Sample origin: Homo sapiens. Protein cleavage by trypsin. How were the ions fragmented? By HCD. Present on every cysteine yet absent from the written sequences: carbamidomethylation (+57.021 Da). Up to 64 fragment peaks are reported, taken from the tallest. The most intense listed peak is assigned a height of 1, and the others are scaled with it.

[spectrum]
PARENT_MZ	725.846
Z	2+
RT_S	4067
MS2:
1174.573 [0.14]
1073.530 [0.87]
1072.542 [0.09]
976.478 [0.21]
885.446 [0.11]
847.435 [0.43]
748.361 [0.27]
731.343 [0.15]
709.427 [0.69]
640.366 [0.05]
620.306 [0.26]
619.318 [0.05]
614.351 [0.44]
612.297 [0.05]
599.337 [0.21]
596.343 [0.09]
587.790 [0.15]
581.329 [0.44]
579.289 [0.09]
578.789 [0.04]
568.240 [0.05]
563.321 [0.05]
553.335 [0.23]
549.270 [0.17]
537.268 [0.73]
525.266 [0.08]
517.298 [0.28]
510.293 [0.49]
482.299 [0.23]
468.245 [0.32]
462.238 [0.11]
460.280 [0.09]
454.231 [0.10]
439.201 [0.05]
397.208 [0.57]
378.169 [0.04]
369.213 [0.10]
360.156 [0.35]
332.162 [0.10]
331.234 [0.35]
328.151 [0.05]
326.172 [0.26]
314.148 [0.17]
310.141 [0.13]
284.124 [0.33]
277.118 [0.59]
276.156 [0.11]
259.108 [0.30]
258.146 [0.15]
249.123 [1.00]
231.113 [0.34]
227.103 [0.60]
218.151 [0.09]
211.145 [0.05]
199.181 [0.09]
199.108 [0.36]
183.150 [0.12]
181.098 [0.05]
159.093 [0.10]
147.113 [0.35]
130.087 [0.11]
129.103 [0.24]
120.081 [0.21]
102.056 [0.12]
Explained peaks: 147.113 = y1; 276.156 = y2; 462.238 = y3; 549.270 = y4; 620.306 = y5; 748.361 = y6; 847.435 = y7; 976.478 = y8; 1073.530 = y9; 537.268 = y9²⁺; 1174.573 = y10; 587.790 = y10²⁺; 277.118 = b2; 378.169 = b3; 129.103 = y1-H2O; 130.087 = y1-NH3; 258.146 = y2-H2O; 731.343 = y6-NH3; 578.789 = y10-H2O²⁺; 259.108 = b2-H2O; 360.156 = b3-H2O; 102.056 = a1; 249.123 = a2; 181.098 = internal TP-H2O; 199.108 = internal TP; 227.103 = internal PE; 310.141 = internal TPE-H2O; 326.172 = internal PEV; 328.151 = internal TPE; 454.231 = internal PEVQ; 525.266 = internal PEVQA; 612.297 = internal PEVQAS; 120.081 = immonium F; 159.093 = immonium W
Interpretation: EFTPEVQASWQ(deam)K
Estimated confidence: firm, 99%
Modified residues: deamidation on Q11
Formula: C66H95N15O22
Theoretical neutral mass: 1449.6776 Da
Explained intensity: 58%
Bond coverage: 10 of 11
Observed mass: 1449.677 Da
Order not shown by the fragments: E1-F2